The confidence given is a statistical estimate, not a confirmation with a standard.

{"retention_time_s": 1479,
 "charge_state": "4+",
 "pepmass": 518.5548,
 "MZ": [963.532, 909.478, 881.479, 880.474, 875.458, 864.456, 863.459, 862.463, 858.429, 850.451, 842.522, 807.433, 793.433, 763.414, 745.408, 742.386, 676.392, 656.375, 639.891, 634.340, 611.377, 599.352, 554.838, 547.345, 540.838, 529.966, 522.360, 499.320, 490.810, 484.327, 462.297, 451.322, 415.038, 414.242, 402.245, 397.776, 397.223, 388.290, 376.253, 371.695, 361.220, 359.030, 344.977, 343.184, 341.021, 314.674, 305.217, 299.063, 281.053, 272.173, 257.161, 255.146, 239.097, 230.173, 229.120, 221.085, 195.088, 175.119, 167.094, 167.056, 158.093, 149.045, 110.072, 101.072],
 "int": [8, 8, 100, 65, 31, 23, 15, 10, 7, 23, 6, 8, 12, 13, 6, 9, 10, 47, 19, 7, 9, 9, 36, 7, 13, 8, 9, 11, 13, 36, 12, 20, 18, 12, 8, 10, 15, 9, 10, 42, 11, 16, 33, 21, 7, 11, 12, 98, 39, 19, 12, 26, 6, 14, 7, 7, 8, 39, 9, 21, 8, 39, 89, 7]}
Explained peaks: H immonium 110.072; y6 656.375; y1 175.119; b5^2+ 554.838; y4 484.327; y2-17 255.146; y8 850.451; y2 272.173; b7^2+ 639.891; y7^2+ 397.223; b4^2+ 490.810; cleaved tag 305.217; b3^2+ 462.297; y7 793.433; b2^2+ 397.776; b6^2+ 611.377; y5 599.352; b10^3+ 529.966; y1-17 158.093; y9 963.532; Q immonium 101.072
Likeliest peptide: [TMTpro]-GK[TMTpro]EGQLGHGDVLPR
Certainty: 99%
PTMs: a TMTpro tag on the N-terminus and a TMTpro tag on K2; Molecular formula: C78[13C]14H153N23[15N]4O26; Monoisotopic mass: 2070.1831 Da; Error: +3.4 ppm; Matched intensity: 35%; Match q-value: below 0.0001; Protein match: Alsin (Als2, Q920R0); Species: Mus musculus; Observed mass: 2070.190 Da; Order taken from the database: G1-K2, V11-L12

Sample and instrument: Material from Mus musculus was analysed. Conditions of this sample: material: medial prefrontal cortex. The digestion used trypsin. These spectra were measured on Orbitrap Fusion Lumos.